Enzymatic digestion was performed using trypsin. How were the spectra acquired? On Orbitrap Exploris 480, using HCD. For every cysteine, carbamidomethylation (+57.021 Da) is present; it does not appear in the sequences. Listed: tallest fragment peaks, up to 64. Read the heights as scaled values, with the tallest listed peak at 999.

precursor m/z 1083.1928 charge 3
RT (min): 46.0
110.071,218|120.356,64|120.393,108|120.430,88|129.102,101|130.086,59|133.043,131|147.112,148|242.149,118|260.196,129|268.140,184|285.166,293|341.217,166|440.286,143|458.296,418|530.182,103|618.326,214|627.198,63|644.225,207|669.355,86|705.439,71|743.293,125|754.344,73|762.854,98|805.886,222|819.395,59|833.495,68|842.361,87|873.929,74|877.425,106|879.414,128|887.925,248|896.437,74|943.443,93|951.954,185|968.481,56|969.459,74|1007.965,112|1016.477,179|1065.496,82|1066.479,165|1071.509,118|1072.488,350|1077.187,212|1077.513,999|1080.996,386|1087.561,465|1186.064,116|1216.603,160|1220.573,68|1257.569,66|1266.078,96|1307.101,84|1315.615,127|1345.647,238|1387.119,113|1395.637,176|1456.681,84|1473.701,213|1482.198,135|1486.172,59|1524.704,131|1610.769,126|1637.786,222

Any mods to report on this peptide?
None to report.

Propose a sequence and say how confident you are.
QRPPLLQQCCNELHQEEPLCVCPTLK 90%

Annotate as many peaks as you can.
{"1077.51": "parent-NH3 3+", "1087.56": "y9", "458.30": "y4", "1081.00": "b17 2+", "1072.49": "b17-NH3 2+", "285.17": "b2", "887.93": "b14 2+", "1345.65": "y11", "1637.79": "b13", "805.89": "y13 2+", "110.07": "imm H", "618.33": "y5", "1473.70": "y12", "1077.19": "parent-H2O 3+", "951.95": "b15 2+", "268.14": "b2-NH3", "1016.48": "b16 2+", "1216.60": "y10", "147.11": "y1", "440.29": "y4-H2O", "1482.20": "y24 2+", "1524.70": "b12", "133.04": "imm C(cam)", "260.20": "y2", "879.41": "b14-NH3 2+", "1315.62": "b21 2+", "1610.77": "y13", "242.15": "internal LQ", "1186.06": "b19 2+", "1387.12": "b22-NH3 2+", "1007.97": "b16-NH3 2+", "877.43": "y7", "129.10": "y1-H2O", "762.85": "b12 2+", "1266.08": "b20 2+", "943.44": "b15-NH3 2+", "1456.68": "y12-NH3", "1307.10": "b21-NH3 2+", "754.34": "b12-NH3 2+", "705.44": "b6", "833.50": "b7", "1257.57": "b20-NH3 2+", "130.09": "y1-NH3", "819.40": "b13 2+", "1486.17": "b24-NH3 2+"}

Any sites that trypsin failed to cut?
It has none.

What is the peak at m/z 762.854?
At m/z 762.854: b12 2+, corresponding to the first 12 residues (QRPPLLQQCCNE), charge 2+.

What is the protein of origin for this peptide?
Napin-2 (P01090, Brassica napus), residues 97 to 122 (not unique: other genes encoding it, 27).